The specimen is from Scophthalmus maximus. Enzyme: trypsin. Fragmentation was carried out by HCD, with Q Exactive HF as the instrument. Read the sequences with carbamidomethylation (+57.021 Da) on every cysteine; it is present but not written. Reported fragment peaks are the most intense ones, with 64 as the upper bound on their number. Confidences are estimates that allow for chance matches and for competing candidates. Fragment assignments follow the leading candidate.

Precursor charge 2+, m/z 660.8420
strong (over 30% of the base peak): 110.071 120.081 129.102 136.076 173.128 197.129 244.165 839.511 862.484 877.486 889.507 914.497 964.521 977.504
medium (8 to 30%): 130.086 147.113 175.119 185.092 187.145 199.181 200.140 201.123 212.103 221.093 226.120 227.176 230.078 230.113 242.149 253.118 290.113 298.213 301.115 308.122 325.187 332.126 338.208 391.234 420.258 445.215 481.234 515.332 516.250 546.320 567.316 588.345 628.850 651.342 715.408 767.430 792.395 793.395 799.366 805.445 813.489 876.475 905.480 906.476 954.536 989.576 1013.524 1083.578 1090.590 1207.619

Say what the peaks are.
y1 +K (147.113); y5 (567.316); y7 +TV (767.430); y8 +F (914.497); b2 +YG (221.093); b3 +S (308.122); y1-H2O (129.102); y1-NH3 (130.086); y10-NH3 (1083.578); b3-H2O (290.113); imm F (120.081); imm Y (136.076)

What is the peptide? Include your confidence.
YGSVFTVYLGSK, good

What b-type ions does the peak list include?
b2 and b3.

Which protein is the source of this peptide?
Putative cytochrome P450 2K4-like (SMAX5B_000077, A0A2U9CUV9), residues 54 to 65; number of other genes with the same peptide: 2.

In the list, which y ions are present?
y1, y5, y7 and y8.

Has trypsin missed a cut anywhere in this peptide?
None were missed.